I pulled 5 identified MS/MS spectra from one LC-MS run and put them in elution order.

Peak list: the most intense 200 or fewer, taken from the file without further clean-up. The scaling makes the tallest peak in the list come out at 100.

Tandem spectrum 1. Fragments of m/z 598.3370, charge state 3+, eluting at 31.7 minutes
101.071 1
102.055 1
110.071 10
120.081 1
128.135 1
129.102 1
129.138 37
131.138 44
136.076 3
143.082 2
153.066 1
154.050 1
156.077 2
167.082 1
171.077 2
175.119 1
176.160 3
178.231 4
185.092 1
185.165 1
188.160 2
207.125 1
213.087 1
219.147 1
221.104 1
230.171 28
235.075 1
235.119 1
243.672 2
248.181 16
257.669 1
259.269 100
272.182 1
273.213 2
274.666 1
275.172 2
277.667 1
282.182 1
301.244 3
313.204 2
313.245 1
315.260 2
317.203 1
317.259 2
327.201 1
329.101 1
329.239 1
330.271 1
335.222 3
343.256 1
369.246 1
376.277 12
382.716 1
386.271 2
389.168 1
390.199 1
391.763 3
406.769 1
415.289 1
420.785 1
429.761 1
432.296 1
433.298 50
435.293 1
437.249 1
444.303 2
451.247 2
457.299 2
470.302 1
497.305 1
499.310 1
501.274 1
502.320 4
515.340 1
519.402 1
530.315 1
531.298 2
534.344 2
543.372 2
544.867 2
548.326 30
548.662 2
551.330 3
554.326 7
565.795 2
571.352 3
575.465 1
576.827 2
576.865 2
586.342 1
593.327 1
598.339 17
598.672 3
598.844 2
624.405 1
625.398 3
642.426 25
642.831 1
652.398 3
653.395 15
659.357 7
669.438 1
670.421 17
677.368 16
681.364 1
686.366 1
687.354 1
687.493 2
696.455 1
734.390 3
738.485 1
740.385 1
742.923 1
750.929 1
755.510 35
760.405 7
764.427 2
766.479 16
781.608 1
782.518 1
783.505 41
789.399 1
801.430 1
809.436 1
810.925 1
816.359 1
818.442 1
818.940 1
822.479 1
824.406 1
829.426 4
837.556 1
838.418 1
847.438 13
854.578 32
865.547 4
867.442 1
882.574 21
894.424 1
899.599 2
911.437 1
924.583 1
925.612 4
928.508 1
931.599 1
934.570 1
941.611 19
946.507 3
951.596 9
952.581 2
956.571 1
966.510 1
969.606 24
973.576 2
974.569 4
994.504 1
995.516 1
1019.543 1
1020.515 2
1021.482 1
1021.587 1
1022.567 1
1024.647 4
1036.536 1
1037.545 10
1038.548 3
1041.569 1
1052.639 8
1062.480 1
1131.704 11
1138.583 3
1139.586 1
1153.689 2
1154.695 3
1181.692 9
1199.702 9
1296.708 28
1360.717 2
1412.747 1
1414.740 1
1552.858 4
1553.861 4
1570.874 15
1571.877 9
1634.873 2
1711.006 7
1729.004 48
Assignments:
y2: 433.298
reporter: 131.138
b5: 783.505
reporter: 129.138
a5: 755.510
a6: 854.578
y3: 548.326
cleaved tag: 230.171
b10-CH4SO: 1296.708
a4: 642.426
b7: 969.606
b6: 882.574
a7: 941.611
p³⁺: 598.339
b4: 670.421
y4: 677.368
b5-NH3: 766.479
b4-NH3: 653.395
y6-CH4SO: 847.438
y1: 376.277
b7-H2O: 951.596
b9-CH4SO: 1181.692
b8-CH4SO: 1052.639
y5-CH4SO: 760.405
y4-H2O: 659.357
b3-NH3: 554.326
b6-NH3: 865.547
p³⁺ isotope: 598.672
b3: 571.352
y7-CH4SO: 946.507
b10: 1360.717
b7-NH3: 952.581
b1: 386.271
y3-NH3: 531.298
y6: 911.437
imm. E: 102.055
b2-NH3: 497.305
y3-H2O: 530.315
b4-NH3²⁺: 327.201
y2-H2O: 415.289
b3-NH3²⁺: 277.667
b2²⁺: 257.669
imm. Q: 101.071
y3²⁺: 274.666
y5: 824.406
reporter: 128.135
Likeliest peptide: [+229.1629]-RQGVLVSM[+15.9949]EN[+0.9840]GK[+229.1629] 99%
Protein: Large ribosomal subunit assembly factor BipA (bipA, O07631)
Location: 486-497
Protein's organism: Bacillus subtilis
Residues the ladder does not order: none

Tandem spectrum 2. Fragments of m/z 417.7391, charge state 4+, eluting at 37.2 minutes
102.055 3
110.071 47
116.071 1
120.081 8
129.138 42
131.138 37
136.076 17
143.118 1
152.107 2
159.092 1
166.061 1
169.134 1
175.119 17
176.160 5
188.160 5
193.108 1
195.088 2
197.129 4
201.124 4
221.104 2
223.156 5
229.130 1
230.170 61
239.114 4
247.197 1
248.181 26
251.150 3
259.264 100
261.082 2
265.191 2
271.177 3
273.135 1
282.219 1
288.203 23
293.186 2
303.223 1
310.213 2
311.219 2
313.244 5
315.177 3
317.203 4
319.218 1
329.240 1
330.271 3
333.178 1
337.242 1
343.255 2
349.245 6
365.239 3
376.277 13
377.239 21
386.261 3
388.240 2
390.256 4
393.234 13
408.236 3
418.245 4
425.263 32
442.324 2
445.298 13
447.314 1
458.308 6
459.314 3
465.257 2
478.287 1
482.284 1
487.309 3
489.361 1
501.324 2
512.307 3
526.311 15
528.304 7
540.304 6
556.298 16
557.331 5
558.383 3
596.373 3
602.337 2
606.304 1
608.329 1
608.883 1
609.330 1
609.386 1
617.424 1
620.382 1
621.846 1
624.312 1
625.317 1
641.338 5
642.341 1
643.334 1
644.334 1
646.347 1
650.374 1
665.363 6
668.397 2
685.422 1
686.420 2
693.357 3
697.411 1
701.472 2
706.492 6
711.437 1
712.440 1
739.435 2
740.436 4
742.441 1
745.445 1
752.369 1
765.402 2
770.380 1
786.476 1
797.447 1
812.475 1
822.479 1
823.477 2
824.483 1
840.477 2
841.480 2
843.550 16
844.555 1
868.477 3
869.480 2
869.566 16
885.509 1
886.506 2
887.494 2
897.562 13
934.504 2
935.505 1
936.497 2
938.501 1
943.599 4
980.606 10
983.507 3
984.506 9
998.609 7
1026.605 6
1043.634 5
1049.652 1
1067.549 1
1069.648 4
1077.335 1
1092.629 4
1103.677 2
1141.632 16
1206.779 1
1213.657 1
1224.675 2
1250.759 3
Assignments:
cleaved tag: 230.170
imm. H: 110.071
reporter: 129.138
reporter: 131.138
y3: 425.263
y2: 288.203
b1: 377.239
y1: 175.119
imm. Y: 136.076
b5: 1141.632
a3: 869.566
y4: 526.311
b3: 897.562
imm. F: 120.081
a4: 998.609
a1: 349.245
b4: 1026.605
b2: 540.304
y5: 641.338
y2-NH3: 271.177
a2: 512.307
imm. E: 102.055
y3-NH3: 408.236
int(YK[+229.1629]ED): 765.402
int(K[+229.1629]ED): 602.337
b6-H2O: 1224.675
y5-NH3: 624.312
y6: 770.380
y6-H2O: 752.369
b6²⁺: 621.846
int(YK[+229.1629]E): 650.374
y5-NH3 isotope: 625.317
y5 isotope: 642.341
Likeliest peptide: [+229.1629]-FYK[+229.1629]EDTHIR as its M+1 isotope 99%
Protein: LexA repressor (lexA, P31080)
Location: 167-175
Protein's organism: Bacillus subtilis
Residues the ladder does not order: none

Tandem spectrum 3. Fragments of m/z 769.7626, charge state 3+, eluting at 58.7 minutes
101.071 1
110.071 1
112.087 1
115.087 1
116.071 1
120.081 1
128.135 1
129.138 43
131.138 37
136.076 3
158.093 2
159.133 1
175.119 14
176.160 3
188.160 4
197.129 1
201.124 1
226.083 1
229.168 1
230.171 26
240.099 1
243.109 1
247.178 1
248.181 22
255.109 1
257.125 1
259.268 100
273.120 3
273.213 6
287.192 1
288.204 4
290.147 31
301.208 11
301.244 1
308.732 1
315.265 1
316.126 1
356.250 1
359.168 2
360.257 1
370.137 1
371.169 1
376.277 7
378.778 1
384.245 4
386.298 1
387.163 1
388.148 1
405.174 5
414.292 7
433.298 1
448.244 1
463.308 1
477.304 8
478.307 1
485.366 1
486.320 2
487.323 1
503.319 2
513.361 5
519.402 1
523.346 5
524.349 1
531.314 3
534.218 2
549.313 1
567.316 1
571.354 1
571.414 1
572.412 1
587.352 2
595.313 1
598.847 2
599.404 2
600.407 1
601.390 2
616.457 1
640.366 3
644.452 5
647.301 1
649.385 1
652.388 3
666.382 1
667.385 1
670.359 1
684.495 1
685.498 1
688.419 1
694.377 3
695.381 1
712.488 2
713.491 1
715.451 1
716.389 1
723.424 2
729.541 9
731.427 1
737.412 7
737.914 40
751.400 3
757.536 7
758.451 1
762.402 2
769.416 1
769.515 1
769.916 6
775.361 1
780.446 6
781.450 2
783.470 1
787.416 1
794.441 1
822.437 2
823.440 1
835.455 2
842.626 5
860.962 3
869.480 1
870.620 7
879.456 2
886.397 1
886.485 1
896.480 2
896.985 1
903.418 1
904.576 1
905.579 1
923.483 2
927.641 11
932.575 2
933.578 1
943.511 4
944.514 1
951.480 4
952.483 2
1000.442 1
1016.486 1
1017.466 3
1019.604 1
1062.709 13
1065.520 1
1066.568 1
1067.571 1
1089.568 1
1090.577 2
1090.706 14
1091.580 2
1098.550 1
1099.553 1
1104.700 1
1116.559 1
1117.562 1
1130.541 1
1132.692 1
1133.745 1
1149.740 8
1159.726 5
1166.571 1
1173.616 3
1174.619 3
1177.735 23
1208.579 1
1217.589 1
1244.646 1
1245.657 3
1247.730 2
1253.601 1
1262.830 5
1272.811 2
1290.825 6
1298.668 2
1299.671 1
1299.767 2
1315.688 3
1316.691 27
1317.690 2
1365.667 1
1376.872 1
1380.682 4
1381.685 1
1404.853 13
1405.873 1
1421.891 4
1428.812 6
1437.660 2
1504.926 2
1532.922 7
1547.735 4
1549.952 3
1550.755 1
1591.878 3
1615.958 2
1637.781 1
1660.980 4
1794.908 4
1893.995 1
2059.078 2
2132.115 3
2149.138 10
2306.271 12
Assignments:
reporter: 129.138
reporter: 131.138
y2: 290.147
cleaved tag: 230.171
b7: 1177.735
y1: 175.119
b6: 1090.706
a6: 1062.709
b9: 1404.853
b5: 927.641
a3: 729.541
a7: 1149.740
b10: 1532.922
b4: 870.620
b3: 757.536
b8: 1290.825
y3: 405.174
b7-H2O: 1159.726
a8: 1262.830
a4: 842.626
b2: 644.452
b11: 1660.980
imm. Y: 136.076
y8: 1017.466
y2-NH3: 273.120
a10: 1504.926
b8-H2O: 1272.811
y1-NH3: 158.093
y12: 1437.660
y4: 534.218
y3-H2O: 387.163
y10: 1217.589
y3-NH3: 388.148
a9: 1376.872
y5: 647.301
reporter: 128.135
y6: 775.361
imm. Q: 101.071
y9: 1130.541
b10-NH3²⁺: 758.451
imm. R-NH3: 112.087
a2: 616.457
y7: 903.418
int(NQQ): 371.169
y8-NH3: 1000.442
b1: 287.192
y7-NH3: 886.397
y13: 1550.755
Likeliest peptide: [+229.1629]-GK[+229.1629]LLGYSINQQIEN[+0.9840]DR 99%
Protein: Global transcriptional regulator CodY (codY, P39779)
Location: 46-61
Protein's organism: Bacillus subtilis
Residues the ladder does not order: none

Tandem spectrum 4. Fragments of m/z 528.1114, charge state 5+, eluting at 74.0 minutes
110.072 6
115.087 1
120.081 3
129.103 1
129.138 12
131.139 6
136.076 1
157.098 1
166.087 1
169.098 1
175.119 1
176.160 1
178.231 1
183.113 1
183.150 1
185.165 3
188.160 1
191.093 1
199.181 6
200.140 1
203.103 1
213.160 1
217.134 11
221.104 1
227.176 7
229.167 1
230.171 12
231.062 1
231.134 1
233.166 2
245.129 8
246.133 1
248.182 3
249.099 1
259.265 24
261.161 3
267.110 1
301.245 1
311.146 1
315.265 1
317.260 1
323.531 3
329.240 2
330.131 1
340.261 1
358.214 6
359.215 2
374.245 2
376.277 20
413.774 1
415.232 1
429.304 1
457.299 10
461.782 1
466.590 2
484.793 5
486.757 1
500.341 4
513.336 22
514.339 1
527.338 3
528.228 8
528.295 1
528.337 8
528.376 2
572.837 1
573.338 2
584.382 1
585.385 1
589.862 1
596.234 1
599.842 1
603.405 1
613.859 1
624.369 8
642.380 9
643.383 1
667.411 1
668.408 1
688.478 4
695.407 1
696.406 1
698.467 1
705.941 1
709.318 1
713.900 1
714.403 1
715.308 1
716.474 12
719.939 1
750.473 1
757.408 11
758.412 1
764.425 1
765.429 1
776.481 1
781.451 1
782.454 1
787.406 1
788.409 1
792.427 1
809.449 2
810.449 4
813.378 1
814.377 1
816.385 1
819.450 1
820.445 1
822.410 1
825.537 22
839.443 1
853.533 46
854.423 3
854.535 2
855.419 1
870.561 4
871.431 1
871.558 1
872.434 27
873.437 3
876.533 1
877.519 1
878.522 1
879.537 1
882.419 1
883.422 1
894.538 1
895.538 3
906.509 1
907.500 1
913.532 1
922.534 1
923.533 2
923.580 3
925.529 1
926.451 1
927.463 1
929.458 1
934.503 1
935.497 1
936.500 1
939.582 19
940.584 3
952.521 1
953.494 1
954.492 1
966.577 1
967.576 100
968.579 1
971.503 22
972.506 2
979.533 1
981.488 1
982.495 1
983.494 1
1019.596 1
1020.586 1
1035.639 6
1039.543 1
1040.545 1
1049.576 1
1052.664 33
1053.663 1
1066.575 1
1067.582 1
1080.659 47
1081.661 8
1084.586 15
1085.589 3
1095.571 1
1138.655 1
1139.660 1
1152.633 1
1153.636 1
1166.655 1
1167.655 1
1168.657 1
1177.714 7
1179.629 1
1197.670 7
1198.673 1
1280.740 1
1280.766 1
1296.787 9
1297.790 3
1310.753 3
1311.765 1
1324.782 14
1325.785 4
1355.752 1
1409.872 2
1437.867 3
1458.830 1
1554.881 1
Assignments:
b4: 967.576
b5: 1080.659
b3: 853.533
a5: 1052.664
y5: 872.434
y6: 971.503
a3: 825.537
y2: 513.336
y1: 376.277
a4: 939.582
y7: 1084.586
b7: 1324.782
b2: 716.474
cleaved tag: 230.171
reporter: 129.138
y4: 757.408
int(PF-CO): 217.134
a7: 1296.787
y3: 642.380
int(PF): 245.129
b5 isotope: 1081.661
y3-H2O: 624.369
y8: 1197.670
b6: 1177.714
int(LL): 227.176
reporter: 131.139
imm. H: 110.072
int(LPF): 358.214
int(LL-CO): 199.181
a2: 688.478
b7 isotope: 1325.785
imm. F: 120.081
y9: 1310.753
y7 isotope: 1085.589
b8: 1437.867
a4 isotope: 940.584
a7 isotope: 1297.790
int(LV-CO): 185.165
int(FL): 261.161
y5 isotope: 873.437
y5-H2O: 854.423
int(LPF) isotope: 359.215
b3 isotope: 854.535
int(FL-CO): 233.166
a8: 1409.872
y6 isotope: 972.506
int(FLL): 374.245
int(LLL): 340.261
int(EH): 267.110
int(PFLLL) isotope: 585.385
int(VDD): 330.131
b2-H2O: 698.467
int(LV): 213.160
int(EH-H2O): 249.099
y9 isotope: 1311.765
int(DD): 231.062
y6-H2O: 953.494
y3 isotope: 643.383
y2 isotope: 514.339
y4 isotope: 758.412
int(PFLLL): 584.382
int(PF) isotope: 246.133
y8 isotope: 1198.673
y11: 1554.881
y5-H2O isotope: 855.419
y7-H2O: 1066.575
y6-H2O isotope: 954.492
b4 isotope: 968.579
y7-H2O isotope: 1067.582
a5 isotope: 1053.663
Likeliest peptide: [+229.1629]-EK[+229.1629]HNLPFLLLVDDEHK[+229.1629] as its M+2 isotope 99%
Protein: Peroxiredoxin Bcp (ygaF, Q796Y8)
Location: 82-97
Protein's organism: Bacillus subtilis
Residues the ladder does not order: E1-K2

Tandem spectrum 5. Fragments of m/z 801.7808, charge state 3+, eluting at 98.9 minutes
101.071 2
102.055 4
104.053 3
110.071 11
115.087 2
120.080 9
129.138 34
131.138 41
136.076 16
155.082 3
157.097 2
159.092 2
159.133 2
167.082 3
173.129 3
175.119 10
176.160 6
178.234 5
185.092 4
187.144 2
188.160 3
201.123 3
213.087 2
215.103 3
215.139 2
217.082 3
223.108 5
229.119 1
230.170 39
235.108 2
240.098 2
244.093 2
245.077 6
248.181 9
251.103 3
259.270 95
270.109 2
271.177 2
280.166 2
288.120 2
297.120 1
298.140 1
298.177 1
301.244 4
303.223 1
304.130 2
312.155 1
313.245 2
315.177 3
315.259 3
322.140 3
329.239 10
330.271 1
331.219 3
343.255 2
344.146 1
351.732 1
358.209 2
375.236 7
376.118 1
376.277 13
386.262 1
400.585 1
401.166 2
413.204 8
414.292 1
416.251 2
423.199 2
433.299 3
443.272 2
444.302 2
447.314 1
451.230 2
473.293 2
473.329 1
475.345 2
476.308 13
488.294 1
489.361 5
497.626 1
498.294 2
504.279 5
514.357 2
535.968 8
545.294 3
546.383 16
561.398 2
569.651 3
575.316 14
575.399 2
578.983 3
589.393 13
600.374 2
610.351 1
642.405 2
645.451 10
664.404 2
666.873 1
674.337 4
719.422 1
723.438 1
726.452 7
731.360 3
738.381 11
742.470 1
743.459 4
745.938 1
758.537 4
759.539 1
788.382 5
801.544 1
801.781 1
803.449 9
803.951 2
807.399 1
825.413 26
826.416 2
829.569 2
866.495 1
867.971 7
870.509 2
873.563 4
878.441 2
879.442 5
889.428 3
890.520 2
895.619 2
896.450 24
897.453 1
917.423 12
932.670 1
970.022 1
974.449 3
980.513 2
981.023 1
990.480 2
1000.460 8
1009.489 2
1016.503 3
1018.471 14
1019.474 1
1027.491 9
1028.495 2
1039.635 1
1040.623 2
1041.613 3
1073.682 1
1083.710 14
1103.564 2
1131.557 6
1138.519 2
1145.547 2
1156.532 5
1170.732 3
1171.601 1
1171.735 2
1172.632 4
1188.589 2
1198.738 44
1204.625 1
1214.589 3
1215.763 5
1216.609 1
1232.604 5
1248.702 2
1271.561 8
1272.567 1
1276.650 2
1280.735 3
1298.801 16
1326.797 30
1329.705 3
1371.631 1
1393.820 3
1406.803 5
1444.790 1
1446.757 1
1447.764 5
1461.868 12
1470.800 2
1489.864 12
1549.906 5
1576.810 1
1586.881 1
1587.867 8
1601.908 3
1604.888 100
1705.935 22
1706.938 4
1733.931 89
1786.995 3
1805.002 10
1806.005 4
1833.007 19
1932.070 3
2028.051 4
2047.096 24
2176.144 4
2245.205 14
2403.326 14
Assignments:
reporter: 131.138
cleaved tag: 230.170
reporter: 129.138
y3: 546.383
b7: 1018.471
b6: 917.423
y4: 645.451
b7-H2O: 1000.460
b8: 1131.557
b5: 788.382
b9: 1232.604
y2: 489.361
imm. E: 102.055
y12²⁺: 743.459
b3: 674.337
y6: 873.563
y5: 758.537
b2: 545.294
y9: 1170.732
a6: 889.428
b9-H2O: 1214.589
b4: 731.360
a8: 1103.564
a7: 990.480
imm. W: 159.092
y9 isotope: 1171.735
b1: 416.251
y5 isotope: 759.539
b7 isotope: 1019.474
y8: 1073.682
Likeliest peptide: [+229.1629]-WEEGGETLTPSLDLVGK[+229.1629]I as its M+1 isotope 90%
Protein: Alkyl hydroperoxide reductase C (ahpC, P80239)
Location: 170-187
Protein's organism: Bacillus subtilis
Residues the ladder does not order: S11-L12, K17-I18

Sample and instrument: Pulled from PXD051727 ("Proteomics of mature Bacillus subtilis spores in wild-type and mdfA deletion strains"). Sample from Bacillus subtilis PY79. Experimental condition: strain: PY79; material: mature spores; extract: high pH reversed-phase peptide fraction; fraction: 5. The proteins were cleaved with trypsin. Recorded on Orbitrap Fusion.